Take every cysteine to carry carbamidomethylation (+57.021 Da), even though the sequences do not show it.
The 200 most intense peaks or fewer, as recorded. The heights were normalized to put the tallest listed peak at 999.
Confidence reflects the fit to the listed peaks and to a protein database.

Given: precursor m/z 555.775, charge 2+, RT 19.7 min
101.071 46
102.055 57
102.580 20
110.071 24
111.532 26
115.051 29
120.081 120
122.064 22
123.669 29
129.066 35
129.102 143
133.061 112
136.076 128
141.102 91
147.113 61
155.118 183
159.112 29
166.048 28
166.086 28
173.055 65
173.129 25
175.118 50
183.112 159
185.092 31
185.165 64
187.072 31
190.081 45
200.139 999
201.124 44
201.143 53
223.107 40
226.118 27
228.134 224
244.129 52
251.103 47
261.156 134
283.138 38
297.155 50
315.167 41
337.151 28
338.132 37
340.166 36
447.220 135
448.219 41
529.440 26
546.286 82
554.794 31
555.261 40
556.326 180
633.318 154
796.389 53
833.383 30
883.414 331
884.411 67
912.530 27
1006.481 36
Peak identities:
y1 147.113
y2 261.156
y4 447.220
y5 546.286
y6 633.318
y7 796.389
y8 883.414
b2 228.134
b3 315.167
y1-H2O 129.102
y2-NH3 244.129
b3-H2O 297.155
a2 200.139
internal IS-CO 173.129
internal IS-H2O 183.112
internal GE 187.072
internal IS 201.124
internal SY-CO 223.107
internal SY 251.103
internal SYS 338.132
imm(E) 102.055
imm(Y) 136.076
a2 13C 201.143
y4 13C 448.219
y8 13C 884.411
Candidate sequences: {"NISYSVGENK": "99%"}
Formula: C47H75N13O18
Monoisotopic mass: 1109.5353 Da
Explained intensity: 67%
Backbone bonds with an ion: 7 of 9
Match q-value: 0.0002
Order not fixed by the main ion series: N1-I2, G7-E8

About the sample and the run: The sample was digested using trypsin. Instrument = Q Exactive HF; fragmentation = HCD.